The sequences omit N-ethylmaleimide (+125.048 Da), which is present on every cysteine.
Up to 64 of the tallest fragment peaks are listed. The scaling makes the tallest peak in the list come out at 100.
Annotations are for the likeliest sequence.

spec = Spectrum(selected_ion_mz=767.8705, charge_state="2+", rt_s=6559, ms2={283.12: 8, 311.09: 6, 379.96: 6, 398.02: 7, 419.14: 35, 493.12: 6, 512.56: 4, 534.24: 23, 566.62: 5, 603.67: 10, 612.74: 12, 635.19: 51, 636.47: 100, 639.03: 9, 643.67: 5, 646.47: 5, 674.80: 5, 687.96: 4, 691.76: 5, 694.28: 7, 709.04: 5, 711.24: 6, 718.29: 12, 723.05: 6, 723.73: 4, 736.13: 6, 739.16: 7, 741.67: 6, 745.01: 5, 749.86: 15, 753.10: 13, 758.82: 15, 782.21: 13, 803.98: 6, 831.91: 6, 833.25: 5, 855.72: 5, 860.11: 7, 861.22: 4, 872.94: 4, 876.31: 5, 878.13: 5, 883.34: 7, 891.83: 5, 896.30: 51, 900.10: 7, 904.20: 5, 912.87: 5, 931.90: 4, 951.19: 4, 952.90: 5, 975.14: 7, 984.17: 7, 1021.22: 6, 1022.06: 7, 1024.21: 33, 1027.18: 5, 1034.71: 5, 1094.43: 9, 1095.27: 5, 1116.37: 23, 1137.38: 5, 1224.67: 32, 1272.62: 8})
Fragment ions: 896.30 y7+ | 635.19 y5+ | 419.14 y3+ | 1024.21 y8+ | 1224.67 y10+ | 534.24 y4+ | 1116.37 b9+ | 758.82 precursor-H2O++ | 782.21 y6+ | 753.10 b6+ | 612.74 y10++ | 603.67 y10-H2O++ | 639.03 b5+ | 283.12 a2+ | 883.34 b7-NH3+ | 398.02 b3+ | 311.09 b2+ | 379.96 b3-H2O+ | 493.12 b4-H2O+ | 736.13 b6-NH3+ | 1137.38 y9+
Candidate peptides:
1. YFSLQNFTDPFR [high, 99%]
Mods: none
Formula: C73H99N17O20
Calculated mass: 1533.7252 Da
Intensity explained: 52%
Backbone bonds with an ion: 8 of 11
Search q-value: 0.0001
Observed mass: 1533.726 Da

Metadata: The protease used was trypsin. Recorded with CID fragmentation (instrument: Orbitrap Fusion Lumos). Expect fragment mass errors of up to 0.5 m/z.